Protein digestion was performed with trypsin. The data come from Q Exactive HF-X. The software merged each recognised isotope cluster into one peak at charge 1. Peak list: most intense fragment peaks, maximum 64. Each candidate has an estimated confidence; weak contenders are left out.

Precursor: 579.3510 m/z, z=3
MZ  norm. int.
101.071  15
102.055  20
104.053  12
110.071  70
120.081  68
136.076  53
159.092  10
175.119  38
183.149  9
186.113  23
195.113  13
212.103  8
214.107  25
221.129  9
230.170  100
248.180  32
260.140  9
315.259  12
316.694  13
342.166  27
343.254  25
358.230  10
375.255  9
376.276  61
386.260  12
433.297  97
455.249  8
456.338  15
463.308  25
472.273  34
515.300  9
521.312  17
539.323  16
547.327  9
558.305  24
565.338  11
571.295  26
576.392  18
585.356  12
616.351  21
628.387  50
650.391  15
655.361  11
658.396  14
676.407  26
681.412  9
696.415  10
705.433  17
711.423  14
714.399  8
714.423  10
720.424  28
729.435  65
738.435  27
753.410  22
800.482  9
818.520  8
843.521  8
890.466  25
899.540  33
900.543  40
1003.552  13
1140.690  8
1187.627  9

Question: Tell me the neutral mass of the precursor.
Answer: From (m/z − 1.00728) × 3 we get 1735.031 Da.

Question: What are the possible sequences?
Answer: {"(tmt)-ILGDTLGVGTFGK(tmt)": "very high, 99%"}

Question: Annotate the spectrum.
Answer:
  376.276 y1
  433.297 y2
  681.412 y4
  738.435 y5
  343.254 b1
  456.338 b2
  628.387 b4
  729.435 b5
  899.540 b7
  720.424 y5-H2O
  711.423 b5-H2O
  315.259 a1
  120.081 F immonium
  230.170 intact tag

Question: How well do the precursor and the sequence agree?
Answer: The deviation from the calculated m/z of 579.3501 is +1.5 ppm.

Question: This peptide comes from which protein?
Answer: 5'-AMP-activated protein kinase catalytic subunit alpha-1 (PRKAA1, Q13131), residues 28 to 40.

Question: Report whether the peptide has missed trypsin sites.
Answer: Missed sites: 0.

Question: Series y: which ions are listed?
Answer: y1, y2, y4 and y5.